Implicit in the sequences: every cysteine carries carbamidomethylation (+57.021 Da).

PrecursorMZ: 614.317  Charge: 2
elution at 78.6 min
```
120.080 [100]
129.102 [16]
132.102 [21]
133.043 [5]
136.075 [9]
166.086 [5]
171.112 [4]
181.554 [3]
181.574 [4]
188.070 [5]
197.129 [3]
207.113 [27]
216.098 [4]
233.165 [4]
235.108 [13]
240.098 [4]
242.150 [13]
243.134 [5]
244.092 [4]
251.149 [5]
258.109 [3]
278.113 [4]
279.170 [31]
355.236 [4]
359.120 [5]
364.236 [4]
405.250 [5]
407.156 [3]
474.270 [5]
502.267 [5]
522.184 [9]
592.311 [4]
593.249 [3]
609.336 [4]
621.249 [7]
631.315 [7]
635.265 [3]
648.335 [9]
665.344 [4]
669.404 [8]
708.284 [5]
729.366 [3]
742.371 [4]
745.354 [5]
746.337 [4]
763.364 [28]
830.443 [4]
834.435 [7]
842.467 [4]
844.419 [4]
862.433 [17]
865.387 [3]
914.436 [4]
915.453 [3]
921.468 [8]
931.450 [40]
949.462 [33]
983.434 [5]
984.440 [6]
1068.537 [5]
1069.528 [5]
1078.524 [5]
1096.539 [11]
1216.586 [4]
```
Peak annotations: 120.080 (F immonium) | 931.450 (b8-H2O) | 949.462 (b8) | 279.170 (y2) | 763.364 (b6) | 207.113 (int(SF-CO)) | 132.102 (y1) | 862.433 (b7) | 235.108 (int(SF)) | 1096.539 (b9) | 648.335 (b5) | 136.075 (Y immonium) | 522.184 (int(YNED)) | 921.468 (a8) | 631.315 (b5-NH3) | 834.435 (a7) | 405.250 (b3) | 502.267 (b4-NH3) | 359.120 (int(NED)) | 745.354 (b6-H2O) | 1078.524 (b9-H2O) | 1068.537 (a9) | 746.337 (b6-NH3) | 216.098 (int(NE-CO)) | 244.092 (int(NE)) | 844.419 (b7-H2O) | 278.113 (int(YN)) | 407.156 (int(YNE))
Best candidate: KIYNEDVSFL
How sure: firm, 99%
Modifications: none
Theoretical neutral mass: 1226.6183 Da
Share of listed intensity explained: 71%
Cleavages seen: 6 of 9
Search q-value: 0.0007
Source protein: Protein FAM171B (FAM171B, Q6P995)
Residues: 461-470
Taxon: Homo sapiens

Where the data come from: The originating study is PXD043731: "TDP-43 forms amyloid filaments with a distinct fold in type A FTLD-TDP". Sample origin: Homo sapiens. Proteins were cut into peptides with chymotrypsin. Fragmentation by HCD; spectra measured on Orbitrap Eclipse.